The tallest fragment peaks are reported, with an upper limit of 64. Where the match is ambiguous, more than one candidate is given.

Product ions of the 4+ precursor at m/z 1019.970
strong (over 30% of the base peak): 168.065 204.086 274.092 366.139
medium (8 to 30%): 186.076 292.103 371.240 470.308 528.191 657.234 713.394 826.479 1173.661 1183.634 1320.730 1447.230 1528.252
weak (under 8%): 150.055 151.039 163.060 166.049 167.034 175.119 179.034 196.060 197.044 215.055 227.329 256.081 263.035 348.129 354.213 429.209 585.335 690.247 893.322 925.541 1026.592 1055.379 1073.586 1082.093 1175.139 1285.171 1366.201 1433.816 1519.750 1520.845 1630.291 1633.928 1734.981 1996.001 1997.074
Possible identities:
1. VSN(+1913.68)QTLSLFFTVLQDVPVR [probable]
Chemical formula: C172H278N30O82; Calculated monoisotopic mass: 4075.8506 Da; Bonds covered: 14 of 18; Neutral mass: 4075.851 Da
Fragment annotation:
y1	175.12
y3	371.24
y4	470.31
y5	585.34
y6	713.39
y7	826.48
y8	925.54
y9	1026.59
y10	1173.66
y11	1320.73
y12	1433.82
y13	1520.85
y14	1633.93
y15	1734.98
b4	429.21
y3-NH3	354.21
HexNAc-2H2O oxonium	168.07
HexNAc-H2O oxonium	186.08
HexNAc oxonium	204.09
NeuAc-H2O oxonium	274.09
NeuAc oxonium	292.10
HexHexNAc oxonium	366.14
Hex2HexNAc oxonium	528.19
HexHexNAcNeuAc oxonium	657.23
Y0++	1082.09
Y1++	1183.63
Y2++	1285.17
Y3++	1366.20
Y4++	1447.23
Y5++	1528.25

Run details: Sample details: material: plasma. Proteolysis was carried out with trypsin. Ion dissociation was performed by HCD.